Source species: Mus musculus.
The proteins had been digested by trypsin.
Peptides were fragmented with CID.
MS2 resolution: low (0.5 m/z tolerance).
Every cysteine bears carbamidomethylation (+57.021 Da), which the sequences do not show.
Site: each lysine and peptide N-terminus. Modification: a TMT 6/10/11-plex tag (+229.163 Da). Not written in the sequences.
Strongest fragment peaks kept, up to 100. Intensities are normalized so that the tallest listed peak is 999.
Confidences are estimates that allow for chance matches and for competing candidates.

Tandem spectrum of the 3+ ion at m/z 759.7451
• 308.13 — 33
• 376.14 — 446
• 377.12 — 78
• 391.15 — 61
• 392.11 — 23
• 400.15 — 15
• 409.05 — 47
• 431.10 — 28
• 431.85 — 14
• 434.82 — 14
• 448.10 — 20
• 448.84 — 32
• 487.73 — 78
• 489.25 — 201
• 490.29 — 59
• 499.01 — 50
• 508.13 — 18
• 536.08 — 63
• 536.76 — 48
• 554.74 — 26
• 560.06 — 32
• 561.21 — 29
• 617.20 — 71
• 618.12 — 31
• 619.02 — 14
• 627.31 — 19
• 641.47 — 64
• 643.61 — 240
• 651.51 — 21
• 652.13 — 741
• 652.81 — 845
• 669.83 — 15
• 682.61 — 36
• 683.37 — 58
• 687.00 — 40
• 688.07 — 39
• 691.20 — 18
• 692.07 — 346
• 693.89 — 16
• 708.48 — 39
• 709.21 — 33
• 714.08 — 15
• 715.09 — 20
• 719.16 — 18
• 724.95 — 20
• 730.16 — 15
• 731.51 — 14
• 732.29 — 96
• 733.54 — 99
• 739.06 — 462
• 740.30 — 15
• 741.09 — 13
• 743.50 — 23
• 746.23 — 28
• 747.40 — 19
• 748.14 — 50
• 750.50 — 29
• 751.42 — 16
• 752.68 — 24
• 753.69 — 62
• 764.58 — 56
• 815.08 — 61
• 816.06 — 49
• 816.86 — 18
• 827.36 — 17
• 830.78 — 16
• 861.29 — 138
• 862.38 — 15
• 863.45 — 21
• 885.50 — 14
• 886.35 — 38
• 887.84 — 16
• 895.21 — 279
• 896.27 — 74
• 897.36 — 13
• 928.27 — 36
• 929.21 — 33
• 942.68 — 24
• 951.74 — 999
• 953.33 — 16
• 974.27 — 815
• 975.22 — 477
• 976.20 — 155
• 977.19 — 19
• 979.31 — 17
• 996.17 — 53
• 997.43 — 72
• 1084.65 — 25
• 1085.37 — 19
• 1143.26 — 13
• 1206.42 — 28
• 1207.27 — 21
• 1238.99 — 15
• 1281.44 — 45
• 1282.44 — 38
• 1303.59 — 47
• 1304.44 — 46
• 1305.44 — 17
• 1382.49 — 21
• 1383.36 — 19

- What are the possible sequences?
  AVCGEDLPPLTYDQLK [0.99]

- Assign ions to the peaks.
  376.14 (y1), 377.12 (y1 isotope), 489.25 (y2), 490.29 (y2 isotope), 643.61 (y9-H2O 2+ or y9-NH3 2+), 652.81 (y9 2+), 692.07 (b11 2+), 732.29 (y4), 746.23 (b5), 861.29 (b6), 862.38 (b6 isotope), 895.21 (b14 2+ or y5), 951.74 (b15 2+), 974.27 (b7), 975.22 (b7 isotope), 1303.59 (y9), 1304.44 (y9 isotope)

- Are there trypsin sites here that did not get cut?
  None were missed.

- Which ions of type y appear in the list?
  y1, y2, y4 and y9.

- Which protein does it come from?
  Lanosterol 14-alpha demethylase (Cyp51a1, Q8K0C4), residues 343 to 358.